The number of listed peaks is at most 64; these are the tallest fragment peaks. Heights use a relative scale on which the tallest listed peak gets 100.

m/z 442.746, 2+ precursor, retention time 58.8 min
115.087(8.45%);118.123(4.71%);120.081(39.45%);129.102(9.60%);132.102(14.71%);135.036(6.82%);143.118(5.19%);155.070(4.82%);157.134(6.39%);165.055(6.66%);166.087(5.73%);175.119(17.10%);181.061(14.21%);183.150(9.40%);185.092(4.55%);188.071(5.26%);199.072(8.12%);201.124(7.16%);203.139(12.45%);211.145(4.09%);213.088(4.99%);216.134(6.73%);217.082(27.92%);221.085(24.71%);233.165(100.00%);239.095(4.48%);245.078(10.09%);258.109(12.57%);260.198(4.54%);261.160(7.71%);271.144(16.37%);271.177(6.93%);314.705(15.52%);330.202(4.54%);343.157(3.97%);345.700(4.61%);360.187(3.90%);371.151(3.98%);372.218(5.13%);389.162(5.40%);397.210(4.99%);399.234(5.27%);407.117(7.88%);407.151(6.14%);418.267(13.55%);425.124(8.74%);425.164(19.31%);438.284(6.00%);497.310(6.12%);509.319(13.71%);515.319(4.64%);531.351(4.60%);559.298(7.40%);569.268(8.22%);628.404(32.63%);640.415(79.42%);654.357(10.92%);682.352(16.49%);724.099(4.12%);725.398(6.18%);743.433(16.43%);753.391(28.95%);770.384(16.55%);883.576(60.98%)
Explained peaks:
mz,ion
132.102,y1
203.139,y2
217.082,a2
245.078,b2
438.284,internal-PRAI
509.319,internal-PRAIA
569.268,b5
640.415,y6
654.357,a6
682.352,b6
725.398,a7
753.391,b7
Putative peptide: DEPRAIAL
ID confidence: 90%
Lower-ranked matches: none
Precursor neutral mass: 883.477 Da
Residues the ladder does not order: D1-E2, P3-A5
Probable second peptide in the scan: AADPLASKL [z=2] - b3 258.109, y2 260.198, y4 418.267, y5 531.351, y6 628.404, y7 743.433

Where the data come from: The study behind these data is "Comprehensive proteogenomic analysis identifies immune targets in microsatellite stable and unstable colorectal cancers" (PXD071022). Species sampled: Homo sapiens. No protease step here; the peptides were measured undigested. Mass spectrometer: Orbitrap Ascend.